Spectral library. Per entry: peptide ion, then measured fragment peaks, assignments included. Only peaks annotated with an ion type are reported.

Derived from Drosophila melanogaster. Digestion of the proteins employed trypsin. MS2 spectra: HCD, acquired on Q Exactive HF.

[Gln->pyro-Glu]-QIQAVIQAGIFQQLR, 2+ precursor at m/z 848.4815
[101.071, 14] <Q immonium>
[120.081, 14] <F immonium>
[129.065, 3] <int(AG)>
[158.092, 1] <y1-NH3>
[175.119, 16] <y1>
[197.127, 7] <a2>
[200.103, 4] <int(QA)>
[225.124, 8] <b2>
[242.149, 7] <int(IQ)>
[257.125, 2] <int(QQ)>
[271.174, 1] <y2-NH3>
[276.134, 2] <int(FQ)>
[288.202, 3] <y2>
[299.170, 4] <int(QAV)>
[325.187, 4] <a3>
[353.181, 98] <b3>
[396.222, 4] <a4>
[404.191, 1] <int(FQQ)>
[416.259, 4] <y3>
[424.218, 100] <b4>
[495.289, 8] <a5>
[523.287, 31] <b5>
[527.295, 1] <y4-NH3>
[544.322, 6] <y4>
[636.369, 5] <b6>
[691.388, 14] <y5>
[804.463, 4] <y6>
[844.460, 1] <y7-NH3>
[861.493, 35] <y7>
[932.530, 25] <y8>
[1060.587, 38] <y9>
[1173.670, 43] <y10>
[1272.743, 6] <y11>
Certainty: firm

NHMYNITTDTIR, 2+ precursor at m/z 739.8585
[110.072, 38] <H immonium>
[136.076, 17] <Y immonium>
[158.093, 4] <y1-NH3>
[175.119, 27] <y1>
[215.139, 6] <int(IT)>
[224.115, 12] <a2>
[235.083, 66] <b2-NH3>
[252.109, 100] <b2>
[269.106, 7] <int(HM)>
[365.139, 8] <b3-H2O>
[366.123, 17] <b3-NH3>
[383.150, 31] <b3>
[389.251, 24] <y3>
[546.211, 5] <b4>
[605.325, 4] <y5>
[660.252, 5] <b5>
[682.837, 7] <y11 2+>
[706.374, 20] <y6>
[731.342, 4] <parent-NH3 2+>
[731.845, 4] <parent-NH3 2+ isotope>
[819.461, 10] <y7>
[933.503, 25] <y8>
[1079.529, 5] <y9-NH3>
[1096.565, 51] <y9>
[1227.604, 44] <y10>
Certainty: firm

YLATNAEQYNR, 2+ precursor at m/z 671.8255
[101.071, 3] <Q immonium>
[102.055, 2] <E immonium>
[112.087, 2] <R-NH3 immonium>
[136.076, 100] <Y immonium>
[145.097, 3] <int(AT-CO)>
[155.082, 3] <int(AT-H2O)>
[157.134, 3] <int(LA-CO)>
[158.092, 3] <y1-NH3>
[173.092, 5] <int(AT)>
[175.119, 11] <y1>
[185.129, 3] <int(LA)>
[186.087, 3] <int(NA)>
[216.098, 5] <int(TN)>
[249.160, 86] <a2>
[269.124, 3] <int(ATN-H2O)>
[272.135, 4] <y2-NH3>
[277.155, 41] <b2>
[287.135, 5] <int(ATN)>
[289.162, 5] <y2>
[315.130, 2] <int(NAE)>
[348.191, 6] <b3>
[358.173, 3] <int(ATNA)>
[431.231, 2] <b4-H2O>
[435.197, 3] <y3-NH3>
[452.225, 10] <y3>
[524.745, 2] <y9-H2O 2+>
[525.243, 2] <y9-H2O 2+ isotope>
[563.261, 4] <y4-NH3>
[580.284, 19] <y4>
[691.316, 3] <y5-H2O>
[692.305, 2] <y5-NH3>
[709.326, 19] <y5>
[763.335, 2] <y6-NH3>
[780.363, 22] <y6>
[877.380, 5] <y7-NH3>
[894.406, 27] <y7>
[977.445, 2] <y8-H2O>
[978.432, 4] <y8-NH3>
[995.454, 33] <y8>
[1048.480, 7] <y9-H2O>
[1049.474, 9] <y9-NH3>
[1066.491, 67] <y9>
[1179.579, 5] <y10>
Certainty: firm

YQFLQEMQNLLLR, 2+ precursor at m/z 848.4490
[101.071, 19] <Q immonium>
[102.055, 9] <E immonium>
[104.053, 8] <M immonium>
[120.080, 60] <F immonium>
[136.075, 100] <Y immonium>
[158.092, 4] <y1-NH3>
[175.118, 31] <y1>
[200.138, 7] <int(NL-CO)>
[228.133, 7] <int(NL)>
[233.164, 11] <int(FL-CO)>
[240.096, 6] <int(QE-H2O)>
[242.149, 10] <int(LQ)>
[258.107, 7] <int(QE)>
[261.160, 4] <int(FL)>
[275.101, 17] <b2-NH3>
[276.134, 4] <int(QF)>
[288.202, 12] <y2>
[292.128, 93] <b2>
[389.216, 11] <int(QFL)>
[401.284, 9] <y3>
[422.166, 4] <b3-NH3>
[439.195, 31] <b3>
[628.411, 7] <y5>
[756.472, 16] <y6>
[887.507, 28] <y7>
[1016.555, 40] <y8>
[1127.591, 12] <y9-NH3>
[1144.612, 43] <y9>
[1257.694, 30] <y10>
[1404.762, 38] <y11>
Certainty: firm

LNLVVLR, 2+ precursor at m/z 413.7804
[112.087, 4] <R-NH3 immonium>
[158.092, 13] <y1-NH3>
[171.150, 3] <int(VV-CO)>
[175.119, 79] <y1>
[185.165, 23] <int(LV-CO)>
[199.145, 6] <int(VV)>
[200.139, 34] <a2>
[211.108, 39] <b2-NH3>
[213.160, 25] <int(LV)>
[228.134, 94] <b2>
[271.176, 35] <y2-NH3>
[288.203, 21] <y2>
[312.228, 11] <int(LVV)>
[324.191, 5] <b3-NH3>
[327.202, 10] <int(NLV)>
[341.217, 10] <b3>
[370.245, 14] <y3-NH3>
[387.272, 95] <y3>
[486.340, 90] <y4>
[599.424, 100] <y5>
[696.441, 17] <y6-NH3>
[713.468, 64] <y6>
Certainty: firm